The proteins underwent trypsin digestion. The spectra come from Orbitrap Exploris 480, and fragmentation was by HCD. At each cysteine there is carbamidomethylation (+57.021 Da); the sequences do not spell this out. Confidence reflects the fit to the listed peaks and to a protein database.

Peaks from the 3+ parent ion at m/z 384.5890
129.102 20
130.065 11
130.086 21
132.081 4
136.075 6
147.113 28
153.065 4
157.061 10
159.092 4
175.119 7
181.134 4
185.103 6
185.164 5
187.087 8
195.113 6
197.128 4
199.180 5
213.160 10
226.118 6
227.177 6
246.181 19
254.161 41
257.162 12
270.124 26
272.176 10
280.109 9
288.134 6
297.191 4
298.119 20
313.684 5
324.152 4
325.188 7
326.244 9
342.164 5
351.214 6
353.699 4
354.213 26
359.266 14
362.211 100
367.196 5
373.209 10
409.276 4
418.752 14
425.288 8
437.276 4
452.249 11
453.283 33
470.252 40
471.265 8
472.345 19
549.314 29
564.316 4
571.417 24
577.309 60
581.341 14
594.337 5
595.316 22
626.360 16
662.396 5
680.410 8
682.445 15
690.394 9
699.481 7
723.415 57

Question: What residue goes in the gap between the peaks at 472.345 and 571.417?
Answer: The residue matching the gap of 99.072 is valine (V), residue mass 99.068.

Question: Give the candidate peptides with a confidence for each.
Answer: KAGPVQVLIVK (0.99)

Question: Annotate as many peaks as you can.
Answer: 147.113 [y1], 246.181 [y2], 359.266 [y3], 472.345 [y4], 571.417 [y5], 699.481 [y6], 257.162 [b3], 354.213 [b4], 453.283 [b5], 581.341 [b6], 680.410 [b7], 129.102 [y1-H2O], 130.086 [y1-NH3], 682.445 [y6-NH3], 564.316 [b6-NH3], 662.396 [b7-H2O], 425.288 [a5], 226.118 [int(AGP)], 325.188 [int(PVQ)], 326.244 [int(VLI)]

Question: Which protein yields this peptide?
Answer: Atlastin-1 (Atl1, Q6PST4), residues 31 to 41; the same sequence is also encoded elsewhere (other genes: 1).